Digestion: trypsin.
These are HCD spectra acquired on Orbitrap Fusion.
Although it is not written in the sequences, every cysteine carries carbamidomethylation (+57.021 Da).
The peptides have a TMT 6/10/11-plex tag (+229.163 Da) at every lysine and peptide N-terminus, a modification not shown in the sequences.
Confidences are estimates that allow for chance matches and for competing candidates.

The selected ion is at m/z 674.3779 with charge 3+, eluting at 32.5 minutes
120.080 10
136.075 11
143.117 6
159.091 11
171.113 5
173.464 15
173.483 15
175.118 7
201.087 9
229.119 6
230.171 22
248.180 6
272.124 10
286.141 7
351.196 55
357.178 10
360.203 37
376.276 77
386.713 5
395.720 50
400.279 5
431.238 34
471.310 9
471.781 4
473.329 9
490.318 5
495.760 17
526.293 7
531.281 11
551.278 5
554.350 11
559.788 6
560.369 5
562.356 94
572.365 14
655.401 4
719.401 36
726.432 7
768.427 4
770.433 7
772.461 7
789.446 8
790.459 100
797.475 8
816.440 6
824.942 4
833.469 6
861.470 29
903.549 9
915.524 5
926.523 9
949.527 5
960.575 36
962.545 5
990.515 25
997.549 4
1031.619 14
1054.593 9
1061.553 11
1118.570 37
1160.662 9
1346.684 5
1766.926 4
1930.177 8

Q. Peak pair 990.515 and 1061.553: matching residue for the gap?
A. With a residue mass of 71.037, alanine (A) matches the gap of 71.038.

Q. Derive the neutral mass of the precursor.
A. 2020.112 Da, calculated as (m/z − 1.00728) × 3.

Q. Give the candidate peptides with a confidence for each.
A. GIATM[Oxidation]AAEAGIDLWK, 99%

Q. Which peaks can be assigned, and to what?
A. 790.46 (y4) | 562.36 (y2) | 376.28 (y1) | 1118.57 (b10) | 719.40 (b5) | 960.58 (y6) | 861.47 (b7) | 990.52 (b8) | 230.17 (tag ion) | 572.37 (b4) | 1031.62 (y7) | 159.09 (imm. W) | 1061.55 (b9) | 554.35 (b4-18) | 272.12 (int. AAE) | 357.18 (int. AGID) | 903.55 (y5) | 201.09 (int. AE) | 471.31 (b3) | 1160.66 (y8) | 797.48 (b7-64) | 772.46 (y4-18) | 286.14 (int. GID) | 726.43 (b6-64) | 229.12 (int. ID) | 143.12 (int. GI-28) | 1346.68 (b12) | 400.28 (b2) | 171.11 (int. GI) | 471.78 (y6-18(2+)) | 997.55 (b9-64) | 655.40 (b5-64)